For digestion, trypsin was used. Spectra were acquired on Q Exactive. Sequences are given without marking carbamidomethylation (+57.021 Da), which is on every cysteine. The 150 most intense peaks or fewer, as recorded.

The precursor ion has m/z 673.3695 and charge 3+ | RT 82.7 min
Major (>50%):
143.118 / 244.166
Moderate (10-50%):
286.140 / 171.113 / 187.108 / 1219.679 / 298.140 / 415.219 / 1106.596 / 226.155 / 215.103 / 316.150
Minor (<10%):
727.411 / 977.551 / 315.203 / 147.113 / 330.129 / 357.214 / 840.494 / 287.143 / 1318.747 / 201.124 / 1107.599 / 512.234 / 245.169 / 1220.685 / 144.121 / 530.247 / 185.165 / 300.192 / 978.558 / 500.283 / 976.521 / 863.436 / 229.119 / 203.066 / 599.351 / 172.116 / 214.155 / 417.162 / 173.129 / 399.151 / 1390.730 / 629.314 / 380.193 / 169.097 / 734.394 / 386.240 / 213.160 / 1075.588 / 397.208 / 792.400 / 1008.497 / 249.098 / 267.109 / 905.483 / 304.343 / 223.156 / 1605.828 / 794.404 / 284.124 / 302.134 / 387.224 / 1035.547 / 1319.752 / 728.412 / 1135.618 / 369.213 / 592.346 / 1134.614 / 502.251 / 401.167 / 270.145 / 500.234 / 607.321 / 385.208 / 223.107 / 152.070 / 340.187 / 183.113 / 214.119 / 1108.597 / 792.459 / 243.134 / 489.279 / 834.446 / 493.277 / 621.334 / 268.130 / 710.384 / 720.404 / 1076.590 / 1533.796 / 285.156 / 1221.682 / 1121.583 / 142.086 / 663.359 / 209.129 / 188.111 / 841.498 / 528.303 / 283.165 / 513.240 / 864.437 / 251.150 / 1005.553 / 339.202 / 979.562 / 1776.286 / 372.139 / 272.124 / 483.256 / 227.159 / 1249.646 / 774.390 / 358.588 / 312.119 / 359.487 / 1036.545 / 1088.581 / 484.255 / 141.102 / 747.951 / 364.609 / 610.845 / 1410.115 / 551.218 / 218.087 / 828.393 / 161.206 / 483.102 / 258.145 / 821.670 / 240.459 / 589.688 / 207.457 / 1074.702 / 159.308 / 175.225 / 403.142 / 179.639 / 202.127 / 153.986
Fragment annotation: 147.11 (y1 +K), 244.17 (y2 +P), 315.20 (y3 +A), 386.24 (y4 +A), 500.28 (y5 +N), 599.35 (y6 +V), 727.41 (y7 +Q), 840.49 (y8 +I), 977.55 (y9 +H), 489.28 (y9++), 1106.60 (y10 +E), 1219.68 (y11 +I), 1318.75 (y12 +V), 171.11 (b2 +GL), 286.14 (b3 +D), 385.21 (b4 +V), 500.23 (b5 +D), 710.38 (b13++), 226.16 (y2-H2O), 369.21 (y4-NH3), 483.26 (y5-NH3), 1088.58 (y10-H2O), 268.13 (b3-H2O), 143.12 (a2), 258.15 (a3), 357.21 (a4), 141.10 (internal AP-CO), 169.10 (internal AP), 173.13 (internal SL-CO), 183.11 (internal SL-H2O), 185.17 (internal LV-CO), 187.11 (internal DV-CO), 201.12 (internal SL), 203.07 (internal DS), 213.16 (internal LV), 214.12 (internal VN), 215.10 (internal DV), 223.16 (internal HI-CO), 229.12 (internal LD), 243.13 (internal IE), 249.10 (internal EH-H2O), 251.15 (internal HI), 267.11 (internal EH), 284.12 (internal VDS-H2O), 285.16 (internal VNA), 298.14 (internal DSL-H2O), 300.19 (internal SLV), 302.13 (internal VDS), 316.15 (internal DSL), 330.13 (internal DVD), 380.19 (internal IEH), 415.22 (internal VDSL), 417.16 (internal DVDS), 493.28 (internal IEHI), 144.12 (a2 M+1), 172.12 (b2 M+1), 188.11 (internal DV-CO M+1), 202.13 (internal SL M+1), 227.16 (y2-H2O M+1), 245.17 (y2 M+1), 287.14 (b3 M+1), 728.41 (y7 M+1), 841.50 (y8 M+1), 978.56 (y9 M+1), 979.56 (y9 M+2), 1107.60 (y10 M+1), 1108.60 (y10 M+2), 1220.69 (y11 M+1), 1221.68 (y11 M+2), 1319.75 (y12 M+1)
Best match: GLDVDSLVIEHIQVNAAPK (confidence 0.99)
Elemental formula: C89H148N24O29 | Calculated mass: 2017.0844 Da | Precursor mass error: +1.1 ppm | Matched intensity: 84% | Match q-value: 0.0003 | Peptide ends: one end was not made by the enzyme | Residues the ladder does not order: G1-L2, S6-L7